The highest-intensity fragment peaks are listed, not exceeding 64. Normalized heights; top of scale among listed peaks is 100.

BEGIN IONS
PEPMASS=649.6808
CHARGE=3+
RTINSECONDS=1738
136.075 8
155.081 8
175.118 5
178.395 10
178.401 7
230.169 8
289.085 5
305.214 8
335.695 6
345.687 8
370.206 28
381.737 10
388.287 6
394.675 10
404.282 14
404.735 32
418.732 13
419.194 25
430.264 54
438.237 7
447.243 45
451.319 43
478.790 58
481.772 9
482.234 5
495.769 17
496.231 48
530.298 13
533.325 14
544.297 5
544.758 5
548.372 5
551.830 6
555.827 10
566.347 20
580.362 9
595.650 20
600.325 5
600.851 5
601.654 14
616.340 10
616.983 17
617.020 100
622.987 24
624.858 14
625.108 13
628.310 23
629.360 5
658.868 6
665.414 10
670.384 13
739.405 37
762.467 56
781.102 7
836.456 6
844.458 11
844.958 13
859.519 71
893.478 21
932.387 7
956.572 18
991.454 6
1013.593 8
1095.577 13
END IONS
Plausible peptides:
- [TMTpro]-VEHS[Phospho]PGPPPVDK[TMTpro] | 0.99
PTMs: a TMTpro tag on the N-terminus, phosphorylation on S4 and a TMTpro tag on K12
Chemical formula: C72[13C]14H138N17[15N]4O27P
Calculated mass: 1946.0160 Da
Precursor error: +2.4 ppm
Share of listed intensity explained: 69%
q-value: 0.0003
Protein's organism: Homo sapiens
Measured neutral mass: 1946.021 Da
Peak assignments:
| m/z | ion |
|---|---|
| 155.08 | int. PG |
| 305.21 | whole tag |
| 335.70 | b3^2 |
| 370.21 | b4-H3PO4^2 |
| 381.74 | y4^2 |
| 404.28 | b1 |
| 418.73 | b5-H3PO4^2 |
| 419.19 | b4^2 |
| 430.26 | y5^2 |
| 447.24 | b6-H3PO4^2 |
| 451.32 | y1 |
| 478.79 | y6^2 |
| 495.77 | b7-H3PO4^2 |
| 496.23 | b6^2 |
| 533.33 | b2 |
| 544.30 | b8-H3PO4^2 |
| 544.76 | b7^2 |
| 555.83 | y8^2 |
| 566.35 | y2 |
| 617.02 | parent-H3PO4^3 |
| 658.87 | y10-H3PO4^2 |
| 665.41 | y3 |
| 670.38 | b3 |
| 739.41 | b4-H3PO4 |
| 762.47 | y4 |
| 836.46 | b5-H3PO4 |
| 859.52 | y5 |
| 893.48 | b6-H3PO4 |
| 956.57 | y6 |
| 991.45 | b6 |
| 1013.59 | y7 |

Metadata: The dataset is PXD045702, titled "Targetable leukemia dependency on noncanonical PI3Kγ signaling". Biological source: Homo sapiens. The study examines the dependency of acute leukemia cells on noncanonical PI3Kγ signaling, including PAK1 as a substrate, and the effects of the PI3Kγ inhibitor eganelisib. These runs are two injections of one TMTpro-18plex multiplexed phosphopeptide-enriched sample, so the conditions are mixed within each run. Peptides were generated by digestion with trypsin. The peptide ions were fragmented by HCD; the mass spectrometer was Orbitrap Fusion Lumos.